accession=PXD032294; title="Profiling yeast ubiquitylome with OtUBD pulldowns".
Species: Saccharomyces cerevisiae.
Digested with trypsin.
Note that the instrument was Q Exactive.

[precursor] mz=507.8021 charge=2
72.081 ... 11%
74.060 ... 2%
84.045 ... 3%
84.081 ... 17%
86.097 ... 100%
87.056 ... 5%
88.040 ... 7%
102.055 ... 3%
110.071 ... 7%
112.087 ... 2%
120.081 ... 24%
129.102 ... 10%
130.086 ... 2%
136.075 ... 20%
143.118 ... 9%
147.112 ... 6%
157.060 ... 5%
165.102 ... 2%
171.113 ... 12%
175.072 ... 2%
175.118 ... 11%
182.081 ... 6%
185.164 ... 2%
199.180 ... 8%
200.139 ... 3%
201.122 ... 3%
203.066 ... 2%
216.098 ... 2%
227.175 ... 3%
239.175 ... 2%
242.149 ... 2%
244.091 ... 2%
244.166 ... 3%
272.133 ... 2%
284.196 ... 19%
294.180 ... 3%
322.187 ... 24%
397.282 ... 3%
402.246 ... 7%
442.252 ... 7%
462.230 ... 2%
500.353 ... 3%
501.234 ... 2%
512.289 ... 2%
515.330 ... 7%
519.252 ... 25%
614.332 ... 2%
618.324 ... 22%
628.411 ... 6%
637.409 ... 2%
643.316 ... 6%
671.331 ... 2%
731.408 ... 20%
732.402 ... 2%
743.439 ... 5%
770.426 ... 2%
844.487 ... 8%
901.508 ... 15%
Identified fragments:
* 175.118 = y1
* 402.246 = y3
* 515.330 = y4
* 628.411 = y5
* 743.439 = y6
* 844.487 = y7
* 901.508 = y8
* 171.113 = b2
* 442.252 = y8-H2O^2
* 143.118 = a2
* 244.166 = a3
* 74.060 = T immonium
* 86.097 = L/I immonium
* 87.056 = N immonium
* 88.040 = D immonium
* 112.087 = R-NH3 immonium
Top candidate: IGTDLINIR
Conf.: 0.99
PTMs: none
Molecular formula: C44H79N13O14
Theoretical neutral mass: 1013.5869 Da
Mass error: +2.7 ppm
Explained intensity: 42%
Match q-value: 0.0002
Protein match: Thiamine pyrophosphokinase (THI80, P35202)
Location: 14-22
Protein's organism: Saccharomyces cerevisiae
Measured neutral mass: 1013.590 Da
Order taken from the database: N7-I8